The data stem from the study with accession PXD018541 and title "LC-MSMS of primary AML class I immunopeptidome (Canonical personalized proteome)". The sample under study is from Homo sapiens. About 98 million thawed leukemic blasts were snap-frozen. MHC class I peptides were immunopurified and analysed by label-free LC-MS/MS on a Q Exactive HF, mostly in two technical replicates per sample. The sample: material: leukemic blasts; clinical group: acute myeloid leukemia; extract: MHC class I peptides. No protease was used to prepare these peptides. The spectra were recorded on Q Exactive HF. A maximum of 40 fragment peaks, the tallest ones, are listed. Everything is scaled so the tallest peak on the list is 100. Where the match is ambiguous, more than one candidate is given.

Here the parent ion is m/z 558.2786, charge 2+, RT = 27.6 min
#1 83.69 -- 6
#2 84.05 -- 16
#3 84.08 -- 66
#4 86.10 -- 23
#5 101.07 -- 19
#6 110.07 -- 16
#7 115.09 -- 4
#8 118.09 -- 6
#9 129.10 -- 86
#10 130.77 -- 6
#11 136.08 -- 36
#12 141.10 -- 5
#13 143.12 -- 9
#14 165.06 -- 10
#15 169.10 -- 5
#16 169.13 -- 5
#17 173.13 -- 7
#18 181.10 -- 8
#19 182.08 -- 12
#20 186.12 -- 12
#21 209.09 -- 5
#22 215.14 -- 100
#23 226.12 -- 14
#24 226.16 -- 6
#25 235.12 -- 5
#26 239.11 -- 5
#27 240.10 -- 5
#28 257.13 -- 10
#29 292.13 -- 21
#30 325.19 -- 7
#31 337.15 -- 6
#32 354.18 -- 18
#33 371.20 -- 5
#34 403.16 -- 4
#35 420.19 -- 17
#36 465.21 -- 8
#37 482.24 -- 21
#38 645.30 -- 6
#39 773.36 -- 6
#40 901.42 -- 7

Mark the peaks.
118.09 (y1 +V) | 215.14 (y2 +P) | 292.13 (b2 +YQ) | 420.19 (b3 +Q) | 645.30 (b5 +PQ) | 773.36 (b6 +Q) | 901.42 (b7 +Q) | 325.19 (y3-H2O) | 403.16 (b3-NH3) | 354.18 (internal-QQP) | 482.24 (internal-QQPQ) | 84.05 (Q-NH3 immonium) | 101.07 (Q immonium) | 136.08 (Y immonium)

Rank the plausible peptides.
- YQQPQQQPV (99%)

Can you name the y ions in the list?
y1 and y2.

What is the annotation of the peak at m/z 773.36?
It is b6 at m/z 773.36: the first 6 residues (YQQPQQ), charge 1+.

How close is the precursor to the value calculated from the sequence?
A theoretical m/z of 558.2776 puts the error at +1.7 ppm.